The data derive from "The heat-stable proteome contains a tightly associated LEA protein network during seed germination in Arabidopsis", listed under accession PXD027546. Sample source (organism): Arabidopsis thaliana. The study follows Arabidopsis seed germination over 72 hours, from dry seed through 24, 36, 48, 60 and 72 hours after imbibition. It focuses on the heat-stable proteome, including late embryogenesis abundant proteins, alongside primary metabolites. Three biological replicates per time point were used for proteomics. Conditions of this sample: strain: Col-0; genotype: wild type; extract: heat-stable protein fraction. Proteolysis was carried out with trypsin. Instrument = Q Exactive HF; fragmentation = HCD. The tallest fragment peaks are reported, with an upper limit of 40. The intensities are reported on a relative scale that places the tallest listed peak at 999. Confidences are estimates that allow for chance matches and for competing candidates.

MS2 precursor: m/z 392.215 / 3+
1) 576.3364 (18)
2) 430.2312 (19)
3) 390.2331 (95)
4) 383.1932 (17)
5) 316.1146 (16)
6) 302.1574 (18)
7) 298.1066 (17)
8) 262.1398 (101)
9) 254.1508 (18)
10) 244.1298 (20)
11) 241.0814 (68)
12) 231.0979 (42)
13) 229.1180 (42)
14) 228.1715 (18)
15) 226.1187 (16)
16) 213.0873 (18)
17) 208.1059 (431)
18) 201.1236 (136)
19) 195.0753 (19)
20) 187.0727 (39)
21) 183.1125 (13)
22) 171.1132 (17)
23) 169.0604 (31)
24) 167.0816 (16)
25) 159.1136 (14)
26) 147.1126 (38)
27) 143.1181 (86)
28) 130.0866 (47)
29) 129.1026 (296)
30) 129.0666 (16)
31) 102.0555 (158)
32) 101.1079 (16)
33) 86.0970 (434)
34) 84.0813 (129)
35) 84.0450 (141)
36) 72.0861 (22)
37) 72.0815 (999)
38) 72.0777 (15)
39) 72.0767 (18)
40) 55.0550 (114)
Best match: VEEGLASVKDK
Estimated confidence: high
Elemental formula: C50H87N13O19; Calculated monoisotopic mass: 1173.6241 Da; Share of listed intensity explained: 77%; Bond coverage: 5 of 10; Order not fixed by the main ion series: V1-E2, E3-A6, S7-V8
Peak identities:
147.1126	y1
262.1398	y2
390.2331	y3
576.3364	y5
229.1180	b2
129.1026	y1-H2O
130.0866	y1-NH3
244.1298	y2-H2O
201.1236	a2
143.1181	internal GL-CO
169.0604	internal EG-H2O
171.1132	internal GL
187.0727	internal EG
228.1715	internal VK
316.1146	internal EEG
430.2312	internal SVKD
72.0815	immonium V
84.0450	immonium E-H2O
84.0813	immonium K-NH3
86.0970	immonium L/I
101.1079	immonium K
102.0555	immonium E